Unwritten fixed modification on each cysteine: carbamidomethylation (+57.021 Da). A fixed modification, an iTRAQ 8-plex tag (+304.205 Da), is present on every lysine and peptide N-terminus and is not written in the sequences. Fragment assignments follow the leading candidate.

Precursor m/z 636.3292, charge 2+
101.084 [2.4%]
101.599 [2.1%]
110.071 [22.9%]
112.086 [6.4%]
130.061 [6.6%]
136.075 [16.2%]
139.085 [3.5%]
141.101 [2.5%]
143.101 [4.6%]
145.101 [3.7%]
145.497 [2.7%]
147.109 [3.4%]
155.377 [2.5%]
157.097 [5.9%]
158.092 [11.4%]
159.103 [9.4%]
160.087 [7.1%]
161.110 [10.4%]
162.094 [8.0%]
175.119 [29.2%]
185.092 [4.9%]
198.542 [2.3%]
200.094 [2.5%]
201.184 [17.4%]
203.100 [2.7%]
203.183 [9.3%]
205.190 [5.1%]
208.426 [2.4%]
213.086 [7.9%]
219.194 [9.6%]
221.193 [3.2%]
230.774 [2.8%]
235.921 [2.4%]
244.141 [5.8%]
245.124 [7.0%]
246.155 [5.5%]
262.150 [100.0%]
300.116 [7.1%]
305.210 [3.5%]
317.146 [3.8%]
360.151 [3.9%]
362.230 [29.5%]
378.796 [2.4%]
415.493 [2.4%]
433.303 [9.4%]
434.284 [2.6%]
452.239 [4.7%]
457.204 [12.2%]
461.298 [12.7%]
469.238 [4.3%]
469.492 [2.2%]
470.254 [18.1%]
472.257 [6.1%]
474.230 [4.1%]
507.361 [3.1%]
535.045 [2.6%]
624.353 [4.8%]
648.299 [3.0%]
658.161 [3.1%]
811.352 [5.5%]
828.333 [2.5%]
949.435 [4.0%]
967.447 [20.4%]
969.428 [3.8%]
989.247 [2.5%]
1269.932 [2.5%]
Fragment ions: 175.119 y1 | 262.150 y2 | 474.230 y4 | 648.299 y6 | 811.352 y7 | 362.230 b1 | 461.298 b2 | 158.092 y1-NH3 | 244.141 y2-H2O | 245.124 y2-NH3 | 360.151 y3-NH3 | 457.204 y4-NH3 | 433.303 a2 | 157.097 SP-CO internal | 185.092 SP internal | 213.086 PD internal | 300.116 SPD internal | 112.086 imm R-NH3 | 136.075 imm Y | 305.210 intact tag
Proposed peptide: GVYSSPDSR, 99%
Calculated monoisotopic mass: 1270.6460 Da; Precursor error: -1.7 ppm; Cleavages seen: 6 of 8; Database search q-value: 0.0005; Protein: Peptidase M16C associated domain-containing protein (PHATRDRAFT_232, B7FSD7); Stretches of unproven order: P6-D7

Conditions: Derived from Phaeodactylum tricornutum. The sample: material: cells. Proteins were cut into peptides with trypsin. MS used: LTQ Orbitrap Velos.